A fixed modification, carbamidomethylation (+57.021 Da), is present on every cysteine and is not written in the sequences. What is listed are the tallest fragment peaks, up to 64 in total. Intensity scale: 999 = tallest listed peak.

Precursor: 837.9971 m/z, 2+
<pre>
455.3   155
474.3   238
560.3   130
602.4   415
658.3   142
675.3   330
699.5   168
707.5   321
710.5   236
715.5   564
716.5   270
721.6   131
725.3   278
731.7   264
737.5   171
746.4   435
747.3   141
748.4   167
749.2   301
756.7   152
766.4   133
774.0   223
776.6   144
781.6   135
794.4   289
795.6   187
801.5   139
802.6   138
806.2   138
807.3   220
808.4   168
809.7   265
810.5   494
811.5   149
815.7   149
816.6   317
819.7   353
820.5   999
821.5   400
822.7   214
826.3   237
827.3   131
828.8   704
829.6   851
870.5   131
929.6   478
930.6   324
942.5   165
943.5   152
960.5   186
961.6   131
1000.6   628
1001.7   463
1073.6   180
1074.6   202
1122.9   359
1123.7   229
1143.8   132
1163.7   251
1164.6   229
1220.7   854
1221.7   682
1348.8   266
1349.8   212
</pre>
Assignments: 474.3: y4 | 602.4: y5 | 715.5: y6 | 929.6: y8 | 1000.6: y9 | 1163.7: y10 | 1220.7: y11 | 1348.8: y12 | 710.5: y13²⁺ | 781.6: y15²⁺ | 455.3: b5 | 675.3: b7 | 746.4: b8 | 960.5: b10 | 1073.6: b11 | 658.3: b7-NH3 | 942.5: b10-H2O | 716.5: y6 iso1 | 747.3: b8 iso1 | 930.6: y8 iso1 | 961.6: b10 iso1 | 1001.7: y9 iso1 | 1164.6: y10 iso1 | 1221.7: y11 iso1 | 1349.8: y12 iso1
Likeliest peptide: LAAAQGYATLIQTLIK
Match probability: 99%
Modified residues: none
Calculated monoisotopic mass: 1673.9716 Da
Intensity explained: 44%
Cleavages seen: 10 of 15
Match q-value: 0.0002
Precursor neutral mass: 1673.980 Da
Specificity: one end was not made by the enzyme

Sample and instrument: Sample details: run type: standard; material: synthetic tryptic peptide pool. Mass spectrometer Orbitrap Fusion ETD, fragmentation CID. MS2 resolution: low (0.5 m/z tolerance). These are synthetic peptides, not a digest.